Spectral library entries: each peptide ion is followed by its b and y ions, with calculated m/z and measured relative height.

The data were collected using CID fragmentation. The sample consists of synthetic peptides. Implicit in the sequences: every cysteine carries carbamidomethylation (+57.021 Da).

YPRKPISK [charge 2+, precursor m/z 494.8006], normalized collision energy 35
234.1448	46	y2
364.7425	15	y6++
378.2318	54	b6++
413.2689	46	y7++
417.2245	54	b3
421.7478	38	b7++
444.2816	15	y4
545.3195	15	b4
572.3766	8	y5
755.4563	100	b6
825.5305	15	y7
842.4883	23	b7

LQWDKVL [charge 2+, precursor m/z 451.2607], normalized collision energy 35
132.1019	5	y1
231.1703	2	y2
242.1499	43	b2
359.2653	2	y3
385.7134	18	b6++
394.7187	10	y6++
428.2292	11	b3
474.2922	7	y4
543.2562	2	b4
660.3715	100	y5
671.3511	7	b5
770.4196	35	b6
788.4301	3	y6

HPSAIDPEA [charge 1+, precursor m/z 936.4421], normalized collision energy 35
316.1503	26	y3
393.1881	2	b4
431.1772	16	y4
506.2722	10	b5
544.2613	8	y5
615.2985	3	y6
621.2991	100	b6
702.3304	74	y7
718.3519	1	b7
799.3832	59	y8
847.3945	15	b8

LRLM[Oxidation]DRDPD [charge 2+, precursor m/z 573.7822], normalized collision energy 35
231.0975	3	y2
270.1924	1	b2
401.2236	2	b6++
458.7371	100	b7++
502.2256	11	y4
507.2635	4	b8++
517.2402	1	y8++
530.3119	2	b4
645.3389	8	b5
801.4399	2	b6
877.3720	2	y7

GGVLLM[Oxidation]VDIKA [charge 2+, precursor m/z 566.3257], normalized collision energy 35
214.1186	6	b3
218.1499	23	y2
327.2027	11	b4
331.2340	8	y3
440.2867	18	b5
446.2609	10	y4
459.7701	12	y8++
509.3043	21	y9++
521.8019	52	b10++
537.8150	6	y10++
545.3293	12	y5
587.3221	16	b6
686.3906	18	b7
692.3647	21	y6
801.4175	14	b8
805.4488	24	y7
914.5016	100	b9
918.5328	10	y8

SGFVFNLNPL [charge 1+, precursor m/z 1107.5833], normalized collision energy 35
538.2660	3	b5
570.3246	3	y5
652.3090	6	b6
717.3930	12	y6
765.3930	36	b7
816.4614	5	y7
879.4359	100	b8
976.4887	8	b9

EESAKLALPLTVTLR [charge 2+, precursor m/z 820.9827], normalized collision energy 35
288.2030	3	y2
346.1245	2	b3
389.2507	4	y3
400.2554	3	y7++
417.1616	4	b4
488.3191	2	y4
526.8030	3	b10++
545.2566	6	b5
589.3668	3	y5
612.9055	7	y11++
648.4241	2	y12++
658.3406	20	b6
691.9401	16	y13++
702.4509	2	y6
729.3777	17	b7
756.4614	10	y14++
799.5036	100	y7
842.4618	21	b8
912.5877	49	y8
983.6248	76	y9
1052.5986	1	b10
1096.7089	62	y10
1224.8038	6	y11
1252.7147	2	b12
1295.8409	1	y12
1353.7625	2	b13
1466.8464	2	b14

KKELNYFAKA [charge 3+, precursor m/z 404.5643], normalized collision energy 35
129.1022	21	b2++
218.1499	19	y2
250.1656	4	b4++
289.1870	41	y3
300.1630	34	y5++
307.1870	3	b5++
357.1845	30	y6++
386.2398	7	b3
388.7187	9	b6++
436.2554	100	y4
462.2529	6	b7++
478.2478	1	y8++
497.7715	9	b8++
499.3239	7	b4
542.2953	19	y9++
561.8190	11	b9++
599.3188	47	y5
613.3668	4	b5
713.3617	1	y6
776.4301	1	b6
994.5356	3	b8

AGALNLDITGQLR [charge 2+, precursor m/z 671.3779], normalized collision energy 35
200.1030	3	b3
288.2030	13	y2
313.1870	9	b4
401.7245	1	y7++
416.2616	10	y3
427.2299	11	b5
458.2665	2	y8++
473.2831	47	y4
515.2880	4	y9++
540.3140	34	b6
571.8300	21	y10++
574.3307	58	y5
607.3486	13	y11++
655.3409	19	b7
687.4148	32	y6
768.4250	24	b8
802.4418	100	y7
869.4727	19	b9
915.5258	42	y8
926.4942	4	b10
1029.5687	47	y9
1054.5527	12	b11
1142.6528	3	y10
1167.6368	10	b12
1213.6899	3	y11

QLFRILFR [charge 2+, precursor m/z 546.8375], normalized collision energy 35
175.1190	57	y1
242.1499	2	b2
273.1634	2	b4++
274.6814	2	y4++
322.1874	14	y2
329.7054	2	b5++
352.7319	3	y5++
386.2474	3	b6++
389.2183	6	b3
426.2661	5	y6++
435.2714	17	y3
459.7816	12	b7++
482.8082	10	y7++
658.4035	63	b5
704.4566	2	y5
771.4875	100	b6
918.5560	93	b7